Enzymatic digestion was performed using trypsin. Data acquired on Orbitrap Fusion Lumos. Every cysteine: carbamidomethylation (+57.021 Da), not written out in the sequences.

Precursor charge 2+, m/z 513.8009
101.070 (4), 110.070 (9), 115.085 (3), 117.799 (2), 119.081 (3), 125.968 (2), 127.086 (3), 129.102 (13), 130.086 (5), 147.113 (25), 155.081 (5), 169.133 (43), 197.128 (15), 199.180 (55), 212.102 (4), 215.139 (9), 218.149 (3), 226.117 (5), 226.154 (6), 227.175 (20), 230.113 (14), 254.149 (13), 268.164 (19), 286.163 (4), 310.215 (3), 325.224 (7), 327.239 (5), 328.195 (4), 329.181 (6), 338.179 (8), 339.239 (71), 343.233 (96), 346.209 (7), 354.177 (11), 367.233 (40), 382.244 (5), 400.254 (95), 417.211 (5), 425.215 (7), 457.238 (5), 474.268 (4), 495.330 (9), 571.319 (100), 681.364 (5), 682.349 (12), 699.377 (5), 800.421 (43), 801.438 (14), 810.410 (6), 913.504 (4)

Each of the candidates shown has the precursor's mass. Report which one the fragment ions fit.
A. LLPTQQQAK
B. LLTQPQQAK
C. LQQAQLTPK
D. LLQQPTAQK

B fits best. Matched b and y ions per candidate: 7 for A, 10 for B, 2 for C and 5 for D.

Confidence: firm, 99%
Ions assigned: y5 at 571.319, a2 at 199.180, y7 at 800.421, y1 at 147.113, b2 at 227.175, y1-H2O at 129.102, y6-NH3 at 682.349, QPQ internal at 354.177, PQQA internal at 425.215, y3 at 346.209, y3-NH3 at 329.181, y6 at 699.377, y1-NH3 at 130.086, y4-NH3 at 457.238, Imm-Q at 101.070, y8 at 913.504, y3-H2O at 328.195, y5 2+ at 286.163, y4 at 474.268, y2 at 218.149, b3-H2O at 310.215